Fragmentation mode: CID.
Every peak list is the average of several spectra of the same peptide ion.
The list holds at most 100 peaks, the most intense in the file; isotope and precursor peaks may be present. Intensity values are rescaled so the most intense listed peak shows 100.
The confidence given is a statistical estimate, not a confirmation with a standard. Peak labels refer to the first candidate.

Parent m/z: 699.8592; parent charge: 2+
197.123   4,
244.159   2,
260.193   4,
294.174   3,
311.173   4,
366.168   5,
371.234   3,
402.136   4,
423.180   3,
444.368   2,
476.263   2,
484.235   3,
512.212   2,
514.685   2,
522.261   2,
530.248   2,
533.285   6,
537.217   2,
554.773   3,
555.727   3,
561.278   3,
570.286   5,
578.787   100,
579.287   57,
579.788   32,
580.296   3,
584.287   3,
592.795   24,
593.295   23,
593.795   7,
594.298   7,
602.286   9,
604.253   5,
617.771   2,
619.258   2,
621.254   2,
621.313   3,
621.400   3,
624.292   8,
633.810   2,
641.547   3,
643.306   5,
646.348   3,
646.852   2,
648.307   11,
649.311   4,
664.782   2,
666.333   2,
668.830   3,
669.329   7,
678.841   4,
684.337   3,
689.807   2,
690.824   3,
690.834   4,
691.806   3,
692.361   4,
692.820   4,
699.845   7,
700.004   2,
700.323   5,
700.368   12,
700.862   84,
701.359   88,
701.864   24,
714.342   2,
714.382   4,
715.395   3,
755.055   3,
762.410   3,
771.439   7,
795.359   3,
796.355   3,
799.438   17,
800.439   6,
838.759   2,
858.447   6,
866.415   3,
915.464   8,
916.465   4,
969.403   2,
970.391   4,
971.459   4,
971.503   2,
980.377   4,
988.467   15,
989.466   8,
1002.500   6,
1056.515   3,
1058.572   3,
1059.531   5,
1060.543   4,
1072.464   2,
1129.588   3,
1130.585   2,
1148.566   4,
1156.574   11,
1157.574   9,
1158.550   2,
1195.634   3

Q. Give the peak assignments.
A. y(2) at 260.193, y(4) at 476.263, y(5) at 533.285, y(6) at 648.307, y(8) at 858.447, y(9) at 915.464, y(10) at 1002.500, y(11) at 1059.531, y(12) at 1156.574, y(12)++ at 578.787, y(13)++ at 643.306, b(5) at 484.235, b(9) at 866.415, y(12)-NH3++ at 570.286, precursor-H2O++ at 690.834, precursor++ at 699.845, y(12)++ isotope at 579.287, y(12)++ 2nd isotope at 579.788, y(12)++ 3rd isotope at 580.296, y(6) isotope at 649.311, y(9) isotope at 916.465, y(11) isotope at 1060.543, y(12) isotope at 1157.574

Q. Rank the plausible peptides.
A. LEPGSGPLN[Deamidated]GSELK [99%]

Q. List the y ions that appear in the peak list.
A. y2, y4, y5, y6, y8, y9, y10, y11, y12 and y13.

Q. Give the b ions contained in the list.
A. b5 and b9.